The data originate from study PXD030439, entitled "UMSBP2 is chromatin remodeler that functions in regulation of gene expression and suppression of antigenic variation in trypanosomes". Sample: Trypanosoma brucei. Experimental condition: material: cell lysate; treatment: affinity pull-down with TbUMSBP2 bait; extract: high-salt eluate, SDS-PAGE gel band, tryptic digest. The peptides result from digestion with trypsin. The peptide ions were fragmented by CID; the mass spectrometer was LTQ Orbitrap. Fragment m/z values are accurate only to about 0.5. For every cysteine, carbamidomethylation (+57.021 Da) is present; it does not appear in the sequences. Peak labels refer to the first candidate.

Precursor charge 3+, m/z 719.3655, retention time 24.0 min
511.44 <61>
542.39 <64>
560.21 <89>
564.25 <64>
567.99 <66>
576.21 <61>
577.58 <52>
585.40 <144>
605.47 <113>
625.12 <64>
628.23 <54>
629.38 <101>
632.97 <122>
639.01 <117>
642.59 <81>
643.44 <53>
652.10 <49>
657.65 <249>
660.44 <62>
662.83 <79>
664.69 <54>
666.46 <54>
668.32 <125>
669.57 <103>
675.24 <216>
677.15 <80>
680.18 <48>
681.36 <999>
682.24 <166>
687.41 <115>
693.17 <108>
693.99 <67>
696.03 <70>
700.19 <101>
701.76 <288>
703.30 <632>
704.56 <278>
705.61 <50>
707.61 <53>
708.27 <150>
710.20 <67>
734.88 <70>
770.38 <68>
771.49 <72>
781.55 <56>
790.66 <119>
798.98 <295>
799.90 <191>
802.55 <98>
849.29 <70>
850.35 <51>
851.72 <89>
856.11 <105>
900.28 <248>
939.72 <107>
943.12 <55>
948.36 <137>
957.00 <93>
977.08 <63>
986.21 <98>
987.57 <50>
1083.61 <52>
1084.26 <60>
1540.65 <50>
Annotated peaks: {"y19+++": 681.36, "y6": 703.30, "y14++": 798.98, "y18+++": 657.65, "y16++": 900.28, "b11++": 585.40, "y7": 802.55, "y17++ or b18++": 957.00, "b6": 560.21, "b12++": 642.59, "y13++": 734.88, "y9": 987.57}
Ranking: {"DAGNSDKPLRDNAVPFQSPK": "99%"}
Formula: C92H146N28O32
Calculated mass: 2155.0658 Da
Precursor mass error: +4.1 ppm
Explained intensity: 39%
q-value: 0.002
From protein: Mitochondrial RNA binding complex 1 subunit (Tb03.30P12.70, Q57ZF2)
Protein positions: 265-284
Organism: Trypanosoma brucei
Neutral mass: 2155.075 Da
Order taken from the database: G3-N4, S5-D6, P8-D11, P15-K20